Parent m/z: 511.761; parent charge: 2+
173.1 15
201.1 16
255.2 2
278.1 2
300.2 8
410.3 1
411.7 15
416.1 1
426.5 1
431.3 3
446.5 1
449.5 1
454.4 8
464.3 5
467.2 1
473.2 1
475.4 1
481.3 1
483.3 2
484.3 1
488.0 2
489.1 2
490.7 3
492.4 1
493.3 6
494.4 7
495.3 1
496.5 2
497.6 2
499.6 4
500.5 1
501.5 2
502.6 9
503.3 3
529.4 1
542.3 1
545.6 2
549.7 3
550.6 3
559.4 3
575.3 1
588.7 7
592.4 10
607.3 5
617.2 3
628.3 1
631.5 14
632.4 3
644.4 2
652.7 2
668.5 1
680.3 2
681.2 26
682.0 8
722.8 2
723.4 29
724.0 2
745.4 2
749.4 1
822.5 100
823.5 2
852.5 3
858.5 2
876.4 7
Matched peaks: 464.3 is y3 +WMK, 592.4 is y4 +Q, 723.4 is y5 +M, 822.5 is y6 +V, 411.7 is y6^2+, 201.1 is b2 +SI, 300.2 is b3 +V, 431.3 is b4 +M, 559.4 is b5 +Q, 876.4 is b7 +WM, 173.1 is a2, 502.6 is p-H2O^2+, 823.5 is y6 13C
Matches:
  SIVMQWMK: 0.99
Modifications: none
Calculated mass: 1021.5089 Da
Share of listed intensity explained: 58%
Cleavages seen: 5 of 7
Observed mass: 1021.507 Da
Residues whose order the peaks leave open: S1-I2, W6-M7

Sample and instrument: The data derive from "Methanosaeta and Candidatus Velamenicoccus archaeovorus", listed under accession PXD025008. Sample conditions: run type: fraction series; organism: Methanosaeta and Candidatus Velamenicoccus archaeovorus (enrichment culture); material: cells; medium: methanogenic medium with limonene as carbon source; fraction: gel slice 10. Proteolytic enzyme: trypsin. The spectra come from LTQ Orbitrap Velos, and fragmentation was by CID. Fragments were measured at unit resolution, so match them within 0.5 m/z.